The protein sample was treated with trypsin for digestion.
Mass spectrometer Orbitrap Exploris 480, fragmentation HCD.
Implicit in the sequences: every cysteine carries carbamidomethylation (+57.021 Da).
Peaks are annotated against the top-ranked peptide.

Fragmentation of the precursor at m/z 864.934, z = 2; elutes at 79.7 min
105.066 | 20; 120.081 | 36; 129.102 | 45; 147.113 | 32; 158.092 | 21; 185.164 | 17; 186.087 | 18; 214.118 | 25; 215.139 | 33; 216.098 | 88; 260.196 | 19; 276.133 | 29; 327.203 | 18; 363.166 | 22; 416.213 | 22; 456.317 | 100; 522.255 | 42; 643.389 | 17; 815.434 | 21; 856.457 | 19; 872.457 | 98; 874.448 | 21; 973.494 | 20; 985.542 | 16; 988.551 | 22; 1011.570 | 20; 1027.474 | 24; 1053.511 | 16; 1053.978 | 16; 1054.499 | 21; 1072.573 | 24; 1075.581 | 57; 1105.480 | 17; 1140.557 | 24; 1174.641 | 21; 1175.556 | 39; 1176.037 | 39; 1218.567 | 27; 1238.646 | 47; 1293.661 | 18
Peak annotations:
- y1, 147.113
- y2, 260.196
- y4, 456.317
- y9, 988.551
- y10, 1075.581
- y11, 1238.646
- b2, 216.098
- b3, 363.166
- y1-H2O, 129.102
- y11-CH4SO, 1174.641
- imm. F, 120.081
Top candidate: SQFQYSSAM[Oxidation]QVPVLK
Estimated probability: 99%
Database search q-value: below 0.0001
Protein's organism: Bacteroides intestinalis
Observed mass: 1727.853 Da
Residues the ladder does not order: S1-Q2, S7-V11, P12-V13
Probable second peptide in the scan: ELDECSERPGEFASIGGDLQNLR, charge 3, m/z 864.73; its peaks: y5 643.389, y7 815.434, y8 872.457, y9 985.542, y10 1072.573